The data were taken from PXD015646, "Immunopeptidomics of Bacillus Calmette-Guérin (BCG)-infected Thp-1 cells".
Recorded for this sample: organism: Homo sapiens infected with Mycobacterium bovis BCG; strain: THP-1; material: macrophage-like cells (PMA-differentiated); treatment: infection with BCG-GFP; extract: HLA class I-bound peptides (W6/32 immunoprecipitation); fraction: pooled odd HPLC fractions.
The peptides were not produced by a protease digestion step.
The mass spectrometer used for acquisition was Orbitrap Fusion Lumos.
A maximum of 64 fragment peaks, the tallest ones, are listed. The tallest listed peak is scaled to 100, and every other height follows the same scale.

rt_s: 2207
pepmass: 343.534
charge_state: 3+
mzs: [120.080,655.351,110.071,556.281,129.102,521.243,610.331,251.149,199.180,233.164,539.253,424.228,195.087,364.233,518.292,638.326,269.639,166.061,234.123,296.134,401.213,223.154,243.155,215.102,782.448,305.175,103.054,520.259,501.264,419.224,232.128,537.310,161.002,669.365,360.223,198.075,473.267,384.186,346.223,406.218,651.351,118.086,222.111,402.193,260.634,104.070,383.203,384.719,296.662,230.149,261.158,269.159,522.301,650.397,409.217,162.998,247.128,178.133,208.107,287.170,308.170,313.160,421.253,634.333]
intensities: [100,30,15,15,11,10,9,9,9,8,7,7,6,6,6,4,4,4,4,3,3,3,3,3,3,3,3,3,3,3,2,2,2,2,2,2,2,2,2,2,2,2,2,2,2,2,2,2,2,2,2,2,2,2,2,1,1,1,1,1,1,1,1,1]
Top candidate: FLLHGTKNV
Chance of being right: 0.99
Modified residues: none; Formula: C48H77N13O12; Theoretical neutral mass: 1027.5815 Da; Matched intensity: 64%; From protein: WD repeat and SOCS box-containing protein 1 (WSB1, Q9Y6I7); Location: 70-78; Precursor neutral mass: 1027.580 Da
What each peak is:
- 110.071: imm H
- 118.086: y(1)
- 120.080: imm F
- 195.087: internal HG
- 215.102: y(2)-NH3
- 223.154: internal LH-CO
- 230.149: internal TK
- 232.128: y(2)
- 233.164: a(2)
- 251.149: internal LH
- 261.158: b(2)
- 269.159: internal GTK-H2O
- 287.170: internal GTK
- 296.134: internal HGT
- 308.170: internal LHG
- 360.223: y(3)
- 364.233: internal LLH
- 384.719: y(7)++
- 401.213: internal GTKN
- 409.217: internal LHGT
- 421.253: internal LLHG
- 424.228: internal HGTK
- 501.264: y(5)-NH3
- 518.292: y(5)
- 638.326: y(6)-NH3
- 651.351: b(6)-H2O
- 655.351: y(6)
- 669.365: b(6)